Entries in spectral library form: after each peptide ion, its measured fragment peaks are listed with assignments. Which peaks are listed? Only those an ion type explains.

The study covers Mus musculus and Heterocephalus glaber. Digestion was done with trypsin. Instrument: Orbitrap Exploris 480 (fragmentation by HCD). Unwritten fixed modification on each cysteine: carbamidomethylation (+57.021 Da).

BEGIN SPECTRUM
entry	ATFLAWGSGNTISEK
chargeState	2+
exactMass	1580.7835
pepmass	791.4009
peak 120.0809 100 <immonium F>
peak 129.1025 10 <y1-H2O>
peak 147.1134 7 <y1>
peak 159.0918 17 <immonium W>
peak 173.0926 6 <b2>
peak 201.1237 10 <int. IS>
peak 233.1656 10 <int. FL-CO>
peak 244.1079 5 <int. WG>
peak 249.1251 5 <int. TF>
peak 261.1600 12 <int. FL>
peak 302.1499 57 <b3-H2O>
peak 320.1631 15 <b3>
peak 332.1976 6 <int. FLA>
peak 362.2094 8 <int. TFL>
peak 363.1895 24 <y3>
peak 405.2514 6 <a4>
peak 415.2342 10 <b4-H2O>
peak 433.2449 18 <b4>
peak 476.2744 16 <y4>
peak 486.2718 10 <b5-H2O>
peak 504.2815 8 <b5>
peak 577.3159 7 <y5>
peak 748.3896 12 <y7>
peak 835.4212 14 <y8>
peak 874.4405 5 <y9-H2O>
peak 892.4380 73 <y9>
peak 1060.5074 8 <y10-H2O>
peak 1078.5159 68 <y10>
peak 1149.5546 47 <y11>
peak 1262.6504 9 <y12>
END SPECTRUM
Confidence: 99%

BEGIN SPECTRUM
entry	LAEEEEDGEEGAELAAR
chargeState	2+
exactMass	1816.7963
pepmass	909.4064
peak 185.1295 37 <b2>
peak 687.3812 65 <y7>
peak 816.4215 35 <y8>
peak 945.4696 25 <y9>
peak 1002.4907 100 <y10>
peak 1117.5104 72 <y11>
peak 1246.5492 48 <y12>
peak 1375.5995 46 <y13>
END SPECTRUM
Confidence: 99%

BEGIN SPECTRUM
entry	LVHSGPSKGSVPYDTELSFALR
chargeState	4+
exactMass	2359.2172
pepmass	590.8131
peak 110.0717 6 <immonium H>
peak 120.0812 9 <immonium F>
peak 136.0760 5 <immonium Y>
peak 158.0934 3 <y1-NH3>
peak 175.1188 14 <y1>
peak 185.1649 6 <a2>
peak 207.1130 6 <int. SF-CO>
peak 225.0999 4 <int. HS>
peak 231.0986 6 <int. TE>
peak 233.1291 11 <int. PY-CO>
peak 235.1097 4 <int. SF>
peak 261.1242 8 <int. PY>
peak 288.2046 7 <y2>
peak 306.1458 5 <int. SFA>
peak 350.2201 17 <b3>
peak 359.2407 24 <y3>
peak 376.1501 33 <int. PYD>
peak 437.2523 7 <b4>
peak 466.7473 4 <b10-H2O^2>
peak 477.1993 4 <int. PYDT>
peak 506.3107 40 <y4>
peak 516.2861 6 <b11-H2O^2>
peak 525.2914 18 <b11^2>
peak 564.8120 5 <b12-H2O^2>
peak 573.8220 5 <b12^2>
peak 593.3411 100 <y5>
peak 647.3283 4 <y11-H2O^2>
peak 655.3608 5 <b13^2>
peak 688.4160 3 <y6-H2O>
peak 706.4270 48 <y6>
peak 712.8584 10 <b14^2>
peak 713.3644 15 <b14^2 M+1>
peak 754.3775 7 <b15-H2O^2>
peak 763.3969 4 <b15^2>
peak 818.9047 7 <b16-H2O^2>
peak 827.9007 5 <b16^2>
peak 835.4605 15 <y7>
peak 936.5091 5 <y8>
peak 1021.5765 4 <a11>
peak 1031.5658 4 <b11-H2O>
peak 1032.5714 5 <b11-H2O M+1>
peak 1033.5474 4 <y9-H2O>
peak 1049.5740 20 <b11>
peak 1051.5570 6 <y9>
END SPECTRUM
Confidence: 99%